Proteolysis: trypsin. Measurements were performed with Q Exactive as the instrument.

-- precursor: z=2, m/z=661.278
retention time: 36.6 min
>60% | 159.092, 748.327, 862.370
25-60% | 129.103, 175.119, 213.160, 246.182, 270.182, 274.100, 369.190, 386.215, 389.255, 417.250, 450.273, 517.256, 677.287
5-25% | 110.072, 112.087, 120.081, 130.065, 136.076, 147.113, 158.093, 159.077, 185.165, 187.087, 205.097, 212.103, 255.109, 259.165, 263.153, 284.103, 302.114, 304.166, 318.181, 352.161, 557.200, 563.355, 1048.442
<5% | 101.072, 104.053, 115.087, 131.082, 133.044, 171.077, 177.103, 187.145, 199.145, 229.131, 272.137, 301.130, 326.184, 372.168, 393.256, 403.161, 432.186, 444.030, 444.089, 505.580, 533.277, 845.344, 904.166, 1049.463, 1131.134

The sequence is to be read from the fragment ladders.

At charge 2+, a precursor m/z of 661.278 gives a neutral mass of 1320.541 Da.

With water plus a proton (19.018) as the starting point, the y ladder from the C-terminus reads:
y1 175.119: +156.101 = R
y3 386.215: +211.096 = maybe N + P; order not shown
y4 517.256: +131.041 = M
y5 677.287: +160.031 = C(+57.02)
y6 748.327: +71.040 = A
y7 862.370: +114.043 = N
y8 1048.442: +186.072 = W
MH+ exceeds the last y ion by 273.11, corresponding to maybe C(+57.02) + L/I, or S + W; order not shown

The b series is read from the N-terminus and starts from a proton (1.007):
b2 159.077: +158.070 = maybe A + S, or G + T; order not shown
b3 274.100: +115.023 = D

Together the steps give [158.070]DWNAC[+57.0215]M[211.096]R, with each open stretch written as its mass.

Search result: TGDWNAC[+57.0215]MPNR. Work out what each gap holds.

The gap of 158.070 is TG, calculated 158.069.
The gap of 211.096 is PN, calculated 211.096.
The peptide's calculated mass is 1320.534 Da.

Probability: 99%
Interpreted peaks: 104.05 immonium M, 112.09 immonium R-NH3, 131.08 a2, 133.04 immonium C(cam), 158.09 y1-NH3, 159.08 b2, 159.09 immonium W, 175.12 y1, 212.10 int(PN), 272.14 y2-NH3, 274.10 b3, 301.13 int(WN), 302.11 int(DW), 369.19 y3-NH3, 372.17 int(WNA), 386.22 y3, 517.26 y4, 557.20 b5-NH3, 677.29 y5, 748.33 y6, 845.34 y7-NH3, 862.37 y7, 1048.44 y8